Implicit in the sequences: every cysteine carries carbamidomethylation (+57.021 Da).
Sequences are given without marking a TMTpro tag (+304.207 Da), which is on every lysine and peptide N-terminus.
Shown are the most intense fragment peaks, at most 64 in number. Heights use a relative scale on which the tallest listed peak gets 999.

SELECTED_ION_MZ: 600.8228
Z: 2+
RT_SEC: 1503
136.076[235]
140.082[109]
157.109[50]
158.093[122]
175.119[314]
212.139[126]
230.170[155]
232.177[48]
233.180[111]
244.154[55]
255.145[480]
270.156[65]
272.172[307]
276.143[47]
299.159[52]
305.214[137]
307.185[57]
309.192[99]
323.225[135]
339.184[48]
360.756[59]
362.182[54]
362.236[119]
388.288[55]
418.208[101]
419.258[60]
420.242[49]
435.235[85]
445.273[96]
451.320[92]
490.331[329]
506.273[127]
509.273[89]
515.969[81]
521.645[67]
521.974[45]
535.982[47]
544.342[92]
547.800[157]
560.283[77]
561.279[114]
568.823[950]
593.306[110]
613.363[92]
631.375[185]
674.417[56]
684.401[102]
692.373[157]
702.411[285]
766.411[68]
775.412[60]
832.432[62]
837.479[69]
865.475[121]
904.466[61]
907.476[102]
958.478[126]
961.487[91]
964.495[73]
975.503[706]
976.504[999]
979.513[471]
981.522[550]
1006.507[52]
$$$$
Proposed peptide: GM[+15.9949]VSAYPR [99%]
Modified residues: oxidation on M2 | Chemical formula: C46[13C]7H86N12[15N]2O15S | Theoretical neutral mass: 1199.6293 Da | Bond coverage: 7 of 7 | From protein: DNA replication licensing factor MCM4 (Mcm4, P49717) | Location: 724-731 | Protein's organism: Mus musculus
Matched peaks:
mz,ion
136.08,imm. Y
157.11,y1-H2O
158.09,y1-NH3
175.12,y1
255.15,y2-NH3
272.17,y2
305.21,intact tag
362.24,b1
418.21,y3-NH3
435.24,y3
445.27,b2-CH4SO
506.27,y4
509.27,b2
544.34,b3-CH4SO
568.82,precursor-CH4SO 2+
593.31,y5
631.38,b4-CH4SO
692.37,y6
702.41,b5-CH4SO
766.41,b5
775.41,y7-CH4SO
865.48,b6-CH4SO

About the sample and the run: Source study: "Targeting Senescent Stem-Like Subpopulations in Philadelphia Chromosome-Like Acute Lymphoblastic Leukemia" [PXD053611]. organism=Mus musculus. Conditions of this sample: run type: fraction series; material: leukemia cells from xenograft; health: CRLF2-rearranged Ph-like B-cell acute lymphoblastic leukemia; treatment: ruxolitinib in vivo; extract: TiO2 phosphopeptide enrichment; mixed channels: ruxolitinib 0, 3, 7, 28, 56 days in two xenograft models; fraction: 19. Proteolysis: trypsin. Data were collected with HCD fragmentation on Q Exactive HF.